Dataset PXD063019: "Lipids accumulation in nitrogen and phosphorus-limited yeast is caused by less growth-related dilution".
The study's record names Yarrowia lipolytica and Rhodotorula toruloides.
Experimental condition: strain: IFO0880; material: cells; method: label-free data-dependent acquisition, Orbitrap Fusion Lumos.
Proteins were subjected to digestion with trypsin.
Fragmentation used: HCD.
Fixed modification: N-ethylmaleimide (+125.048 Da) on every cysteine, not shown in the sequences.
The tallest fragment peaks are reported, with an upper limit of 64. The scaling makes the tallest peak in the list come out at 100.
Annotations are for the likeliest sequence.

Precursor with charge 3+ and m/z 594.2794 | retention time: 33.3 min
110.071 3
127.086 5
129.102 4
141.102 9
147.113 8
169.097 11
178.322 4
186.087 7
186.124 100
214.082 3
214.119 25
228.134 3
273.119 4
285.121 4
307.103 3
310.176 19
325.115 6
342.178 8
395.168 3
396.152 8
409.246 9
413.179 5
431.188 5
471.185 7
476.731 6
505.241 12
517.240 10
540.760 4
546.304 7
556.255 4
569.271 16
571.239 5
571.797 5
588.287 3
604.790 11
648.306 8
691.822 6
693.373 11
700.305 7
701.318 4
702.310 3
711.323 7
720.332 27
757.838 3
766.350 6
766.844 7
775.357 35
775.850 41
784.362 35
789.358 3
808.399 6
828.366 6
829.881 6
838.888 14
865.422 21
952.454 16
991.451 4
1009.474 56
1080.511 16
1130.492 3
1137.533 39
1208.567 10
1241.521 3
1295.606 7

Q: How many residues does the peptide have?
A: It has 18 residues.

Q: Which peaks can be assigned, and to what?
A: 110.071 -> imm H | 129.102 -> y1-18 | 147.113 -> y1 | 186.087 -> internal-QG | 186.124 -> a2 | 214.119 -> b2 | 228.134 -> internal-VQ | 273.119 -> internal-QGS | 310.176 -> y2 | 342.178 -> b3 | 409.246 -> y3 | 476.731 -> y8(2+) | 505.241 -> y9(2+) | 540.760 -> y10(2+) | 546.304 -> y4 | 569.271 -> y11(2+) | 604.790 -> y12(2+) | 648.306 -> y13(2+) | 691.822 -> y14(2+) | 693.373 -> y5 | 701.318 -> b8 | 711.323 -> y15-18(2+) | 720.332 -> y15(2+) | 775.357 -> y16-18(2+) | 775.850 -> y16-17(2+) | 784.362 -> y16(2+) | 808.399 -> y6 | 865.422 -> y7 | 952.454 -> y8 | 1009.474 -> y9 | 1080.511 -> y10 | 1137.533 -> y11 | 1208.567 -> y12 | 1295.606 -> y13

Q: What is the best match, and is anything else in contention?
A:
* NVQGSSAGAGSGDFHVYK - 0.99

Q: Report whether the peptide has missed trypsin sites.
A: No missed cleavages.

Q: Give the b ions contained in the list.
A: b2, b3 and b8.

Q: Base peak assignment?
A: m/z 186.124 represents a2, namely the first 2 residues (NV), charge 1+, minus CO.